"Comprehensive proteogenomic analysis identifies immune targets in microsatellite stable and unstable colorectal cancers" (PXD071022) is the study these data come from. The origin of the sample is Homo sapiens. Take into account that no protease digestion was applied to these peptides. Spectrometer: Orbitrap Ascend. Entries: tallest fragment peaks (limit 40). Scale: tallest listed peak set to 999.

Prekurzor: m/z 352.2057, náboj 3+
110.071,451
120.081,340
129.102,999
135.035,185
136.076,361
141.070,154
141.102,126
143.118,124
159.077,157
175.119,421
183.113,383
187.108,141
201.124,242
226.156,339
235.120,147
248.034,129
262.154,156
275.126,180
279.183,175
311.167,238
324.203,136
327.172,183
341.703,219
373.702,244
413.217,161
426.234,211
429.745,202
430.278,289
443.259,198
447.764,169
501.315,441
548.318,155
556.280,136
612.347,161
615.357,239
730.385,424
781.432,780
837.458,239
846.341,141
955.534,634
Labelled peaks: {"430.278": "y4", "501.315": "y5 +A", "226.156": "b2 +KP", "426.234": "b4 +AE", "781.432": "b7 +QAR", "447.764": "b8^2 +L", "612.347": "y6-17", "279.183": "b3-18"}
First choice: KPAEQARLAA, near certain
PTMs: none
Chemical formula: C45H79N15O14
Precursor error: +2.1 ppm
Protein: WD repeat- and FYVE domain-containing protein 4 (WDFY4, Q6ZS81)
Order taken from the database: K1-P2, A3-E4